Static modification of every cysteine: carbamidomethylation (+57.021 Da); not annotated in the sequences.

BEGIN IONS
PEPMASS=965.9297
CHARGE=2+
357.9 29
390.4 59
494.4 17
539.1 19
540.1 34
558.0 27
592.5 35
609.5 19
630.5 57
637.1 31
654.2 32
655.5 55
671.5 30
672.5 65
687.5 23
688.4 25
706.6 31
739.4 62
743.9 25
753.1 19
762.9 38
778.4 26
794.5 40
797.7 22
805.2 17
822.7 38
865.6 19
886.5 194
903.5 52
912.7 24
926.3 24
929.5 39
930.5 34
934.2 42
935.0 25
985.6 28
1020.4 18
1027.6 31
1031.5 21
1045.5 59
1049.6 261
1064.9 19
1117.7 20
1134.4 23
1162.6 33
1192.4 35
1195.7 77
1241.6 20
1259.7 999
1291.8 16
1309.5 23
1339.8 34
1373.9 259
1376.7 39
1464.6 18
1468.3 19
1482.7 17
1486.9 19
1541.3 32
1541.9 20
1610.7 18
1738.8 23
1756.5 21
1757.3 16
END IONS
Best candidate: SLDELNPIYM(+15.99)M(+15.99)SDSGAR
Confidence in the match: 0.99
Lower-ranked matches: none
Modifications: oxidation on M10 and oxidation on M11 | Molecular formula: C79H127N21O31S2 | Monoisotopic mass: 1929.8448 Da | Matched intensity: 65% | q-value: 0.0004 | Protein: DNA-directed RNA polymerase subunit beta' (rpoC, P37871) | Position in protein: 719-735 | Taxon: Bacillus subtilis | Neutral mass: 1929.845 Da | Order not shown by the fragments: S1-E4, S12-D13, S14-R17
Fragment ions: y_4 390.4, y_6 592.5, y_11++ 630.5, b_6-NH3 655.5, b_6 672.5, y_12++ 687.5, y_7 739.4, y_13++ 743.9, y_8 886.5, b_9-H2O 1027.6, y_9-H2O 1031.5, b_9 1045.5, y_9 1049.6, y_10 1162.6, y_11-H2O 1241.6, y_11 1259.7, b_11 1339.8, y_12 1373.9, b_16-H2O 1738.8

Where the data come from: Organism of origin: Bacillus subtilis subsp. subtilis str. 168. The sample: strain: 168; material: cells; medium: LB; extract: anti-FLAG affinity pull-down, in-gel tryptic digest. The peptides result from digestion with trypsin. Spectra were acquired on Q Exactive Plus. The fragment scans are low resolution (about ±0.5 m/z).